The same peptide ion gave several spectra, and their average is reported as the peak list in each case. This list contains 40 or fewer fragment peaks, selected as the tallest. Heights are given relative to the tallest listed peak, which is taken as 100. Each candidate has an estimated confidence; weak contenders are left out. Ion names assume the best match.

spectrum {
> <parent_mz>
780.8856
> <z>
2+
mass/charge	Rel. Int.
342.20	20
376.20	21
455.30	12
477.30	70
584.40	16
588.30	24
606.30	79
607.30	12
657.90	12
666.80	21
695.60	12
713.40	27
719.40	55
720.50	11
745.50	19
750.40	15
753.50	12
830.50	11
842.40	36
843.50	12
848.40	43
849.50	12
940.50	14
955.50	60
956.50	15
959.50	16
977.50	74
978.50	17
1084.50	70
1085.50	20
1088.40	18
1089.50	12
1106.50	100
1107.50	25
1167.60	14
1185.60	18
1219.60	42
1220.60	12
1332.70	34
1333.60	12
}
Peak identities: 376.20 is y3 +NDK, 477.30 is y4 +T, 606.30 is y5 +E, 719.40 is y6 +L, 848.40 is y7 +E, 977.50 is y8 +E, 1106.50 is y9 +E, 1219.60 is y10 +L, 1332.70 is y11 +L, 666.80 is y11++, 342.20 is b3 +VEL, 455.30 is b4 +L, 584.40 is b5 +E, 713.40 is b6 +E, 842.40 is b7 +E, 955.50 is b8 +L, 1084.50 is b9 +E, 1185.60 is b10 +T, 588.30 is y5-H2O, 830.50 is y7-H2O, 959.50 is y8-H2O, 1088.40 is y9-H2O, 657.90 is y11-H2O++, 1167.60 is b10-H2O, 607.30 is y5 13C, 720.50 is y6 13C, 843.50 is b7 13C, 849.50 is y7 13C, 956.50 is b8 13C, 978.50 is y8 13C, 1085.50 is b9 13C, 1107.50 is y9 13C, 1220.60 is y10 13C, 1333.60 is y11 13C
Best match: VELLEEELETNDK
Match probability: 99%
Elemental formula: C66H109N15O28; Bond coverage: 9 of 12; Protein's organism: Schizosaccharomyces pombe

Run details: The specimen is from Schizosaccharomyces pombe. Fragmented by CID. Fragment masses are of low resolution, good to about 0.5 m/z.